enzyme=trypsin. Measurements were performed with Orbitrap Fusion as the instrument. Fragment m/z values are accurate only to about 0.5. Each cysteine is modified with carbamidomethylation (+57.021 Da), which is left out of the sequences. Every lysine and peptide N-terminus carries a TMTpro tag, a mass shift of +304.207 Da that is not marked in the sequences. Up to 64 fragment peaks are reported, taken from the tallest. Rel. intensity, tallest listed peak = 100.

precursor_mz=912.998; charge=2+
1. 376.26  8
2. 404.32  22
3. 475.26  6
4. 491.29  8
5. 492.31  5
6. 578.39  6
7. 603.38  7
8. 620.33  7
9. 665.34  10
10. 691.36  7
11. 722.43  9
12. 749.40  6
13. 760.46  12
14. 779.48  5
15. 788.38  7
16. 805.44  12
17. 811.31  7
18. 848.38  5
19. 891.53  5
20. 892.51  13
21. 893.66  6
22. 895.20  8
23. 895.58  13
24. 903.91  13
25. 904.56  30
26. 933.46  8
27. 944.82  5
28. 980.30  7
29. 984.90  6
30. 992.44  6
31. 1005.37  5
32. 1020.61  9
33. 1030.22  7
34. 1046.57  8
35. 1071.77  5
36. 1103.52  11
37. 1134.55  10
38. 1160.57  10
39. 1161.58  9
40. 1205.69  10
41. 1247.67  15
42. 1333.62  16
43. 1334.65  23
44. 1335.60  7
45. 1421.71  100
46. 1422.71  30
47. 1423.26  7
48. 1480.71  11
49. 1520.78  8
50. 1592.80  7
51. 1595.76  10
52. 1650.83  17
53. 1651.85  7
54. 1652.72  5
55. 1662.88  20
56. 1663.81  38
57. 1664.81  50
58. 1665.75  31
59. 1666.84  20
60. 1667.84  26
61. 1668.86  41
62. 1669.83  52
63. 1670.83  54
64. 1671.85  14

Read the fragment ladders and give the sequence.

Precursor (2+) at m/z 912.998: neutral mass 1823.981 Da.

We read the y series from the C-terminus, starting from water plus a proton (19.018):
y 492.31: +473.29 = a stretch that the mass alone does not identify
y 620.33: +128.02 = Q
y 691.36: +71.03 = A
y 805.44: +114.08 = N
y 933.46: +128.02 = Q
y 1046.57: +113.11 = L/I
y 1103.52: +56.95 = G
y 1160.57: +57.05 = G
y 1247.67: +87.10 = S
y 1334.65: +86.98 = S
y 1421.71: +87.06 = S
Step from the final y ion to the whole peptide (MH+): 403.28 = V with the terminal +304.21

Reading the b ions from the N-terminus, with a proton (1.007) as the start:
b1 404.32: +403.31 = V with the terminal +304.21
b2 491.29: +86.97 = S
b3 578.39: +87.10 = S
b4 665.34: +86.95 = S
b5 722.43: +57.09 = G
b6 779.48: +57.05 = G
b7 892.51: +113.03 = L/I
b8 1020.61: +128.10 = Q
b9 1134.55: +113.94 = N
b10 1205.69: +71.14 = A
b11 1333.62: +127.93 = Q
b12 1480.71: +147.09 = F
b14 1650.83: +170.12 = perhaps A + V, or G + L/I (order unknown)
MH+ - H2O - last b ion: 156.15 = R

Partial sequence: VSSSGGLQNAQF(170.12 Da)R. Leu and Ile weigh the same, so both are written L.

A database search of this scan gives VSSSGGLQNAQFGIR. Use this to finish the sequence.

170.12 Da is GI, whose residues add up to 170.106.
The peptide's calculated mass is 1823.981 Da.

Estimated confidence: secure
Assigned peaks: {"376.26": "a1", "404.32": "b1", "475.26": "y4-NH3", "491.29": "b2", "492.31": "y4", "578.39": "b3", "603.38": "y5-NH3", "620.33": "y5", "665.34": "b4", "691.36": "y6", "722.43": "b5", "779.48": "b6", "788.38": "y7-NH3", "805.44": "y7", "892.51": "b7", "893.66": "b7 isotope", "903.91": "parent-H2O 2+", "933.46": "y8", "1020.61": "b8", "1046.57": "y9", "1103.52": "y10", "1134.55": "b9", "1160.57": "y11", "1161.58": "y11 isotope", "1205.69": "b10", "1247.67": "y12", "1333.62": "b11", "1334.65": "y13", "1335.60": "y13 isotope", "1421.71": "y14", "1422.71": "y14 isotope", "1480.71": "b12", "1520.78": "b13-NH3", "1650.83": "b14", "1651.85": "b14 isotope"}